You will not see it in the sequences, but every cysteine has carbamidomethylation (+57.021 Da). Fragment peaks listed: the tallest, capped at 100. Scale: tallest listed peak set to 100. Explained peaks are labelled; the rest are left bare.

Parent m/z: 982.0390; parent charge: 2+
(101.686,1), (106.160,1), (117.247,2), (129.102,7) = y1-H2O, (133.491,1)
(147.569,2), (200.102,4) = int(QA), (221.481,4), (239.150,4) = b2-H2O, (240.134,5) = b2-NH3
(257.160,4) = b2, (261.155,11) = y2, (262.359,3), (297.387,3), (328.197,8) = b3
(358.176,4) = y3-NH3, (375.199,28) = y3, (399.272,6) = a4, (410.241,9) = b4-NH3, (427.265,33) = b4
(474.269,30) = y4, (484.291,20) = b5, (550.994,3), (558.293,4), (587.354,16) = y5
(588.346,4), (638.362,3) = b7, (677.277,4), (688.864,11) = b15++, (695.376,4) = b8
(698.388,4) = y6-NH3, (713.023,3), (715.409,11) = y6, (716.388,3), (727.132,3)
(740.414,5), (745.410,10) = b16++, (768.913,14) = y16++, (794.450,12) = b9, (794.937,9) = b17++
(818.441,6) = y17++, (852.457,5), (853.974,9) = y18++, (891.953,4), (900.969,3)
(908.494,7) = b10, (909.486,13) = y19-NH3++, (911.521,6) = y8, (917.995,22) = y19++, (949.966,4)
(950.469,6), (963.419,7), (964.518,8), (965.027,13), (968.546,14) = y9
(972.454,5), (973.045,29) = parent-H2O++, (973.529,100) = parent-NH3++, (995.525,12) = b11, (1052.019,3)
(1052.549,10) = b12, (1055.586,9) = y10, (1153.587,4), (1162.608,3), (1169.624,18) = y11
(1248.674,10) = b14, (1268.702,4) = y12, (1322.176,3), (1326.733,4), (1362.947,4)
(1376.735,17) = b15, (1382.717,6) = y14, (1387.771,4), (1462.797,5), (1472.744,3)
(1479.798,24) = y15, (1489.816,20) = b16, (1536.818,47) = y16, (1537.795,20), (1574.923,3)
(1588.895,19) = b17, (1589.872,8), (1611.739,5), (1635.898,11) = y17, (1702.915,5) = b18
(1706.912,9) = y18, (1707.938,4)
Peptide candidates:
- KQAVGPGGVNSGPVQIVNNK 99%
Mods: none
Molecular formula: C84H143N27O27
Mass error: -0.6 ppm
Intensity explained: 80%
Bonds covered: 17 of 19
Measured neutral mass: 1962.063 Da
Order taken from the database: P13-V14, N19-K20

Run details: Experimental condition: run type: standard. Fragmentation by HCD. Material: synthetic peptides.